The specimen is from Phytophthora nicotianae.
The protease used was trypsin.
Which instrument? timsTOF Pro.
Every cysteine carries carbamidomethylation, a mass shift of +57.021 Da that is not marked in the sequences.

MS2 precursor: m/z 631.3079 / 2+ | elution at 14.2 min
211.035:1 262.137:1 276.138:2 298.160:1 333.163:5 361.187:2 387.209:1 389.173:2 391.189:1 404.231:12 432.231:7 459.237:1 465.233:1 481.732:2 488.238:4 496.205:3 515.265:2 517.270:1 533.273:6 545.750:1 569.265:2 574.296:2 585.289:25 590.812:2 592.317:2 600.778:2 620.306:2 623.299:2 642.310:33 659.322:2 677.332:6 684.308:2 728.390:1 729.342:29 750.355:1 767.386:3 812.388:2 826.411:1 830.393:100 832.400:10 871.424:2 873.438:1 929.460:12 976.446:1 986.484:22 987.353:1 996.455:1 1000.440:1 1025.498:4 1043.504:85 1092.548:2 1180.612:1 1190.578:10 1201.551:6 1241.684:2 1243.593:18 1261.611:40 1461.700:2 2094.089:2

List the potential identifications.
{"AFGGVTSGPPEDK": 0.99}

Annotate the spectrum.
262.137 [y2], 391.189 [y3], 488.238 [y4], 585.289 [y5], 642.310 [y6], 729.342 [y7], 830.393 [y8], 929.460 [y9], 465.233 [y9++], 986.484 [y10], 1043.504 [y11], 1190.578 [y12], 276.138 [b3], 432.231 [b5], 533.273 [b6], 620.306 [b7], 677.332 [b8], 871.424 [b10], 812.388 [y8-H2O], 1025.498 [y11-H2O], 515.265 [b6-H2O], 659.322 [b8-H2O], 404.231 [a5], 1261.611 [precursor], 361.187 [int. FGGV]

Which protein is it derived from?
Acyl-CoA dehydrogenase (L915_01971, W2HIV8), residues 236 to 248 (shared; other genes: 1).

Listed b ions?
b3, b5, b6, b7, b8 and b10.

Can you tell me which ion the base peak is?
m/z 830.393 = y8; the last 8 residues (TSGPPEDK), charge 1+.

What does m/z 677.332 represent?
m/z 677.332 = b8; the first 8 residues (AFGGVTSG), charge 1+.